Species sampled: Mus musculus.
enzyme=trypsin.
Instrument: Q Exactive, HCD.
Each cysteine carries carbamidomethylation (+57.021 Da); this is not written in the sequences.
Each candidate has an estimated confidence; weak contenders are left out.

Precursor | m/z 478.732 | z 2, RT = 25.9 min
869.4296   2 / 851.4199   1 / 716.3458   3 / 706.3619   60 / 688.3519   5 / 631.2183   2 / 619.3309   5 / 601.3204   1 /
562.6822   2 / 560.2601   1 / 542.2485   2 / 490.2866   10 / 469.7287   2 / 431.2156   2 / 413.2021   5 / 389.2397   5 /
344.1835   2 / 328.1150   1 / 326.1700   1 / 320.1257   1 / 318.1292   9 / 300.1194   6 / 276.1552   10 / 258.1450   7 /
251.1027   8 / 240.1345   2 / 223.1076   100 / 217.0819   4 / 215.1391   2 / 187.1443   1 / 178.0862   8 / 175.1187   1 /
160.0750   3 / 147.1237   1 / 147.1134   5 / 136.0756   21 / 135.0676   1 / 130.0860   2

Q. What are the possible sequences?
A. SYSETIEK
Match probability: 99%

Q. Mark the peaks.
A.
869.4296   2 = y7 / 851.4199   1 = y7-H2O / 716.3458   3 = ? / 706.3619   60 = y6 / 688.3519   5 = y6-H2O / 631.2183   2 = ? / 619.3309   5 = y5 / 601.3204   1 = y5-H2O /
562.6822   2 = ? / 560.2601   1 = ? / 542.2485   2 = ? / 490.2866   10 = y4 / 469.7287   2 = p-H2O 2+ / 431.2156   2 = SETI internal / 413.2021   5 = ? / 389.2397   5 = y3 /
344.1835   2 = ETI internal / 328.1150   1 = ? / 326.1700   1 = ETI-H2O internal / 320.1257   1 = b3-H2O / 318.1292   9 = SET internal / 300.1194   6 = SET-H2O internal / 276.1552   10 = y2 / 258.1450   7 = y2-H2O /
251.1027   8 = b2 / 240.1345   2 = ? / 223.1076   100 = a2 / 217.0819   4 = SE internal / 215.1391   2 = TI internal / 187.1443   1 = TI-CO internal / 178.0862   8 = ? / 175.1187   1 = ? /
160.0750   3 = ? / 147.1237   1 = ? / 147.1134   5 = y1 / 136.0756   21 = Y immonium / 135.0676   1 = ? / 130.0860   2 = y1-NH3

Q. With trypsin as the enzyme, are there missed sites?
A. There are none.

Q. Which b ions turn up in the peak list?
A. b2.

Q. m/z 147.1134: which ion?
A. For m/z 147.1134, the assignment is y1: the last residue (K), charge 1+.

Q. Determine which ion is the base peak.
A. Identity of m/z 223.1076: a2 - the first 2 residues (SY), charge 1+, minus CO.